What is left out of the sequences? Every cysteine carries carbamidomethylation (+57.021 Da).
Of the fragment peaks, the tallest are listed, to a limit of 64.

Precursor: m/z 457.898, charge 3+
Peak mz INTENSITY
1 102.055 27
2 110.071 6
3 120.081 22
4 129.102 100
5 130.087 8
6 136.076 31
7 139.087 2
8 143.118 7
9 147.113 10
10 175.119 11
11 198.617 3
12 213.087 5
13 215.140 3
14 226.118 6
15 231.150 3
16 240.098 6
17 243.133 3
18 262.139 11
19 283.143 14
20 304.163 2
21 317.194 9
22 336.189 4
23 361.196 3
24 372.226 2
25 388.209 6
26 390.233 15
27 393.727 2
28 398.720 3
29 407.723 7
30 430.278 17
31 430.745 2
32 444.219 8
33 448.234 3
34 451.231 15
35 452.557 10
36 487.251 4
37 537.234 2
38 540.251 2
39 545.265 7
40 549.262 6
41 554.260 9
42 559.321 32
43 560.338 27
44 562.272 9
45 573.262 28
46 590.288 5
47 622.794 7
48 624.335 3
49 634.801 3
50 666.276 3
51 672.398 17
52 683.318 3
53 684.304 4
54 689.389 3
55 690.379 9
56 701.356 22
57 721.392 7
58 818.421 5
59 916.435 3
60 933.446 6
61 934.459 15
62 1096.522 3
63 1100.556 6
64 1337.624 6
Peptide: KFYDEEGIKDK
Reliability: 99%
Modifications: none
Intensity explained: 46%
Cleavages seen: 8 of 10
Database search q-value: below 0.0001
From protein: nicotinate phosphoribosyltransferase (SMACR_01330, A0A8S8ZW58)
Protein positions: 352-362
Measured neutral mass: 1370.672 Da
Order not fixed by the main ion series: K1-F2, G7-I8
Explained peaks: 147.113 (y1), 262.139 (y2), 390.233 (y3), 560.338 (y5), 689.389 (y6), 818.421 (y7), 933.446 (y8), 1096.522 (y9), 554.260 (b4), 129.102 (y1-18), 130.087 (y1-17), 372.226 (y3-18), 336.189 (y6-18^2+), 916.435 (y8-17), 540.251 (y9-17^2+), 537.234 (b4-17), 666.276 (b5-17), 102.055 (immonium E), 120.081 (immonium F), 136.076 (immonium Y)
Likely co-fragmented peptide: RSEAEKIEIAAR, charge 3, m/z 458.26; its peaks: 175.119 (y1), 317.194 (y3), 430.278 (y4), 444.219 (b4), 559.321 (y5), 573.262 (b5), 672.398 (y6), 701.356 (b6)

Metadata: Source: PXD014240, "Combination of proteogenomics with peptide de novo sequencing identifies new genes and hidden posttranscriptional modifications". Sample: Sordaria macrospora. Sample details: strain: R19027 (wild type); genotype: wild type; genome: PRJNA391581; material: mycelium; time: 7 days; medium: BMM liquid medium; method: trypsin digestion, pH 8. Peptides were generated by digestion with trypsin.